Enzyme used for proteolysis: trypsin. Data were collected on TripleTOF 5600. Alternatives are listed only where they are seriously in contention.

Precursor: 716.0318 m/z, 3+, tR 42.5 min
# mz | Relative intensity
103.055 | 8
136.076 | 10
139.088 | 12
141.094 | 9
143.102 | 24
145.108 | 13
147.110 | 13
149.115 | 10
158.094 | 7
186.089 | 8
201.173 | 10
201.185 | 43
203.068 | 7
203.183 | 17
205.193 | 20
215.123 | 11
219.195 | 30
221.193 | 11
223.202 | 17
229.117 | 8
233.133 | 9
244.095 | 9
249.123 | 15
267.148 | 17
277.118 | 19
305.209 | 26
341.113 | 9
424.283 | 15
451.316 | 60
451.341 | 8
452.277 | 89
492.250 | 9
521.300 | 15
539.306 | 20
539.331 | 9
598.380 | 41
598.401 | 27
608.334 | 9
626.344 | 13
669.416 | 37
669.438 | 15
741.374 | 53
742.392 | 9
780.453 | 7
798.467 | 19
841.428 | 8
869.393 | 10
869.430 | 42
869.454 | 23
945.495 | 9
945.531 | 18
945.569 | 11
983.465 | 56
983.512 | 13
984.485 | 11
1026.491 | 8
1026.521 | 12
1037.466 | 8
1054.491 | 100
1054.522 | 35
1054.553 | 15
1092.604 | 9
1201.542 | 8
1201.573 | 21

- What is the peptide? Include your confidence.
  [+304.2054]-FSSDQNAFFEAFK[+304.2054] [secure]

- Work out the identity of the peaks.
  internal-FE-CO (249.123), internal-FE (277.118), whole tag (305.209), a1 (424.283), y1 (451.316), b1 (452.277), b2-H2O (521.300), b2 (539.306), y2 (598.380), b3-H2O (608.334), b3 (626.344), y3 (669.416), b4 (741.374), y4-H2O (780.453), y4 (798.467), a5 (841.428), b5 (869.430), y5 (945.531), b6 (983.465), b7-NH3 (1037.466), b7 (1054.522), y6 (1092.604), b8 (1201.573)

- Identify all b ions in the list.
  b1, b2, b3, b4, b5, b6, b7 and b8.

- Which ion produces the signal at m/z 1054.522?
  The peak at m/z 1054.522 is b7: the first 7 residues (FSSDQNA), charge 1+.

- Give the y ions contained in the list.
  y1, y2, y3, y4, y5 and y6.

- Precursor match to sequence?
  The calculated m/z comes out at 716.0404, for an error of -11.9 ppm.